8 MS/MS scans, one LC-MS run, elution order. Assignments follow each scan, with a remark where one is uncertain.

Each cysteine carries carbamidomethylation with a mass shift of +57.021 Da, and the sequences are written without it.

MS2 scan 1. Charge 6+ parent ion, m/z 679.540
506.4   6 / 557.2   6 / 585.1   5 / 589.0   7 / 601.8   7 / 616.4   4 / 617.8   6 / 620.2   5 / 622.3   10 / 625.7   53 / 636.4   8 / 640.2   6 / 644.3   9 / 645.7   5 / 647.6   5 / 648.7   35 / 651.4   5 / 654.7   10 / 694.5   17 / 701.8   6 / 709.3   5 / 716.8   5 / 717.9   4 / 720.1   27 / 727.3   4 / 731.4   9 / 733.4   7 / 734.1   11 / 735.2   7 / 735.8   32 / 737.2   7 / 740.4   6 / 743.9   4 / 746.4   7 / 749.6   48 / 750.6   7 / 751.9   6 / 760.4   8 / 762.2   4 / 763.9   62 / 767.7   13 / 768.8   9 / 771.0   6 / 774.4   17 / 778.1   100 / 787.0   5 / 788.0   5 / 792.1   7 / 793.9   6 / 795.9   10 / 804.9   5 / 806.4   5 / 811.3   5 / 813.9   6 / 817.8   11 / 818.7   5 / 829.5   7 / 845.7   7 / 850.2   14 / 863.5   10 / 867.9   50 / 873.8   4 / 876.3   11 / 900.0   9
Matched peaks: nothing assigned
Match: unassigned
Observed mass: 4071.196 Da

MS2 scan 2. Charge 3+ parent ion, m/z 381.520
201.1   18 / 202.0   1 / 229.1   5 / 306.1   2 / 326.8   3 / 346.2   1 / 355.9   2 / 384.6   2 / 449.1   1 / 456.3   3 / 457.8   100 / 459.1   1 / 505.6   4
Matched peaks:
mz,ion
229.1,b4++
Match: DFGHDLQPTI
Conf.: speculative, 30%
Alternative assignments: another sequence or form [fair, 70%]
Observed mass: 1141.538 Da

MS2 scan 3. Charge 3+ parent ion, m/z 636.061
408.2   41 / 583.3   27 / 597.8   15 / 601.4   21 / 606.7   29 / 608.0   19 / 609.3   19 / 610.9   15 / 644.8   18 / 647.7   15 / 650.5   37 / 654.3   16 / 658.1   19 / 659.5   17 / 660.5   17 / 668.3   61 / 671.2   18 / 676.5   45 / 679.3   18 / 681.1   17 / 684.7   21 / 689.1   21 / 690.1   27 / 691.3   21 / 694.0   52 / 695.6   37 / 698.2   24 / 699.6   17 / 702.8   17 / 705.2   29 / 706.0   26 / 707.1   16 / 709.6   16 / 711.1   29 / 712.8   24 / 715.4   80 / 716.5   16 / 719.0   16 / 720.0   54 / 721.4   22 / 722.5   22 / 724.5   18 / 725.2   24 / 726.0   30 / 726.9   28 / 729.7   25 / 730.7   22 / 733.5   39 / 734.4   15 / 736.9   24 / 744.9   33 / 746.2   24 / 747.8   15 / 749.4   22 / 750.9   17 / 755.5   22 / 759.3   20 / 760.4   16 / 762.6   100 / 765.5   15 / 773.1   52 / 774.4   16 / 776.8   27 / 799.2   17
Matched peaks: nothing assigned
Match: unassigned
Observed mass: 1905.161 Da

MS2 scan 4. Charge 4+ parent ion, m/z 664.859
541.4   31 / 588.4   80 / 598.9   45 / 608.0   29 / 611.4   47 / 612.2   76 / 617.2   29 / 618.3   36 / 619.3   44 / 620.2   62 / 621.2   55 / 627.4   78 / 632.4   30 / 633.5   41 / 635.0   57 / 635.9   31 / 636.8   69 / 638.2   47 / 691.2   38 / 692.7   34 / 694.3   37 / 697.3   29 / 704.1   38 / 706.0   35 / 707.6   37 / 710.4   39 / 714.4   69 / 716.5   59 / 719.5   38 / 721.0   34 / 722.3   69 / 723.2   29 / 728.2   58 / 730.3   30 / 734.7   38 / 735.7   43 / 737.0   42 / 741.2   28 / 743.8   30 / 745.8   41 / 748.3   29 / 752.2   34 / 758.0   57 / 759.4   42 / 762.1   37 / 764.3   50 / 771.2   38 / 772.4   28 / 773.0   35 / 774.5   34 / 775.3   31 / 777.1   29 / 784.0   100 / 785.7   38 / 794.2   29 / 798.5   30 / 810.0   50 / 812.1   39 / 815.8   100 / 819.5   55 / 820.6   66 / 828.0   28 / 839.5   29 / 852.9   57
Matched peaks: nothing assigned
Match: no peptide assigned
Observed mass: 2655.407 Da

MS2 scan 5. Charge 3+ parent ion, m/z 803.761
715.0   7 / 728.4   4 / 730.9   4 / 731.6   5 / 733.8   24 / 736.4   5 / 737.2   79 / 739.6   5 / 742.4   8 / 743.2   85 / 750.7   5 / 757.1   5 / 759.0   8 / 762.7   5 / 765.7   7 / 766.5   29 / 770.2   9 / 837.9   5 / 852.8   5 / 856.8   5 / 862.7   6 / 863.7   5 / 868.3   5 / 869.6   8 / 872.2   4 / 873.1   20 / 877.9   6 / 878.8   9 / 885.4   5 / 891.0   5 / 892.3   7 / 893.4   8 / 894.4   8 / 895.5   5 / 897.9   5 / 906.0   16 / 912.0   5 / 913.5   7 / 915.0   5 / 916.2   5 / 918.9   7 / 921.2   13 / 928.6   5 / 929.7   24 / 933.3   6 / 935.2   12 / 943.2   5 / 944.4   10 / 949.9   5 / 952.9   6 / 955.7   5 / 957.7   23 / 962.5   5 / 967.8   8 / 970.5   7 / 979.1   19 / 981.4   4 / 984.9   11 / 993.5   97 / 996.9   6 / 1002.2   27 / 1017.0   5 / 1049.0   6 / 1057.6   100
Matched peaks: nothing assigned
Match: not identified
Observed mass: 2408.261 Da

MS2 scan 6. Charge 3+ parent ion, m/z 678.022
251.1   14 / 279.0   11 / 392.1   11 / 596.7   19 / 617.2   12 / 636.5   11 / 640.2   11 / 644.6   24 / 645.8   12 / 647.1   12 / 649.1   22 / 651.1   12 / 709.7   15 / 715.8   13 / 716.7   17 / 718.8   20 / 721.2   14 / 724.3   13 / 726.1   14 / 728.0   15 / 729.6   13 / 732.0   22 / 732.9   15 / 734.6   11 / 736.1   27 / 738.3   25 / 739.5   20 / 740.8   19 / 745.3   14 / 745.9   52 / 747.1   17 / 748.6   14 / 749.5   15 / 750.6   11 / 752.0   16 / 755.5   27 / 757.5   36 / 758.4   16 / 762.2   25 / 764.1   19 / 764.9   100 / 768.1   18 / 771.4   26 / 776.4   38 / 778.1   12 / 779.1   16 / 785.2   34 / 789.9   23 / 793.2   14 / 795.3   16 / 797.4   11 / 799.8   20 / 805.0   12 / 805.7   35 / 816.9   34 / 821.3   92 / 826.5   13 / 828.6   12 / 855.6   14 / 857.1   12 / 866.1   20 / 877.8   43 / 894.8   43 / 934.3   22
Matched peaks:
mz,ion
736.1,y12++
764.9,y13++ +G
821.3,y14++ +L
877.8,y15++ +I
279.0,b2 +DY
392.1,b3 +I
826.5,b14++
934.3,b16++ +SQ
251.1,a2
Match: DYILGLENQNKLLHSQF
Conf.: good, 90%
Alternative assignments: -
Modified residues: none
Chemical formula: C92H142N24O28
Explained intensity: 24%
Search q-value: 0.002
Protein's organism: Schizosaccharomyces pombe
Observed mass: 2031.044 Da

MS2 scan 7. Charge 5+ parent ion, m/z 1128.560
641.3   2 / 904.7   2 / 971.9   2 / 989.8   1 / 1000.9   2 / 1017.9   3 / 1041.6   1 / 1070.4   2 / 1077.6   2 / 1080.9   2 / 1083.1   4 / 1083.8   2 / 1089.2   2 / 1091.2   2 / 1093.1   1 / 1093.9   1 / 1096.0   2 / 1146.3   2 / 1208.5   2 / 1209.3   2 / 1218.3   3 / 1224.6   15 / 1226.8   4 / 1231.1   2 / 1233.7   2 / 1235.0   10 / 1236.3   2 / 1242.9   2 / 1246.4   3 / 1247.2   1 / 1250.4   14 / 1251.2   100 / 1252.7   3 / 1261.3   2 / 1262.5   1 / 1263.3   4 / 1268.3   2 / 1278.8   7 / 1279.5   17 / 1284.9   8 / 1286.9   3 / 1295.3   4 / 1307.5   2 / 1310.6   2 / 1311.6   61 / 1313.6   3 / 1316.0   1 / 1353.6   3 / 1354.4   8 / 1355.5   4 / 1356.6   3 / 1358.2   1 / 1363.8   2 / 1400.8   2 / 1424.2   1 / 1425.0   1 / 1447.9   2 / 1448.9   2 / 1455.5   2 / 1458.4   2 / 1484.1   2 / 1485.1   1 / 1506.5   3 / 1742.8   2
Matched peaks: nothing assigned
Match: unidentified
Observed mass: 5637.764 Da

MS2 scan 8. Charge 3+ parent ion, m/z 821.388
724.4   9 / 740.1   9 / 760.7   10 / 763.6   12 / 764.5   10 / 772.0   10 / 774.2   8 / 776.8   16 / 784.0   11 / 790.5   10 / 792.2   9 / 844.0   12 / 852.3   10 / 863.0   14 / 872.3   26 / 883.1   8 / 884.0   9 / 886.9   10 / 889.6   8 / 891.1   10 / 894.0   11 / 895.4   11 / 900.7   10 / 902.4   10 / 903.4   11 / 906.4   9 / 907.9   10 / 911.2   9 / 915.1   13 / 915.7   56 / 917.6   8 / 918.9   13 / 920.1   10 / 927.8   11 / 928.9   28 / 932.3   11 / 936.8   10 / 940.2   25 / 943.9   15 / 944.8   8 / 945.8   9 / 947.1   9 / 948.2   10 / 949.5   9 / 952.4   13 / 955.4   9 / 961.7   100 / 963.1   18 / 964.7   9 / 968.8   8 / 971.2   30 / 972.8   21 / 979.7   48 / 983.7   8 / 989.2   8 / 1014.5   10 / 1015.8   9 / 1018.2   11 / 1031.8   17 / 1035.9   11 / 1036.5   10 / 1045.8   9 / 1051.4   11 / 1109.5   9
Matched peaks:
mz,ion
772.0,y13++
915.7,y16++ +SLS
979.7,y17++ +Q
Match: DEFLQSLSQEEIDDLRAMVHS
Conf.: good, 90%
Alternative assignments: -
Modified residues: none
Chemical formula: C104H164N28O39S
Explained intensity: 12%
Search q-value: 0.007
Protein's organism: Schizosaccharomyces pombe
Observed mass: 2461.142 Da

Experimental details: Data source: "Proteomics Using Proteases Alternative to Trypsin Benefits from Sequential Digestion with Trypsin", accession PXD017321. organism=Schizosaccharomyces pombe OY26. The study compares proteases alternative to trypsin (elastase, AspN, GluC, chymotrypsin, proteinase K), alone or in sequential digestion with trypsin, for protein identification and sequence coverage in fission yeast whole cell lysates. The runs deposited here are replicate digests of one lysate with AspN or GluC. Experimental condition: strain: oy26; material: whole cell lysate; extract: in-gel digest with AspN. Protein cleavage by Asp-N. Instrument = LTQ Orbitrap Elite; fragmentation = CID. Fragment tolerance: 0.5 m/z.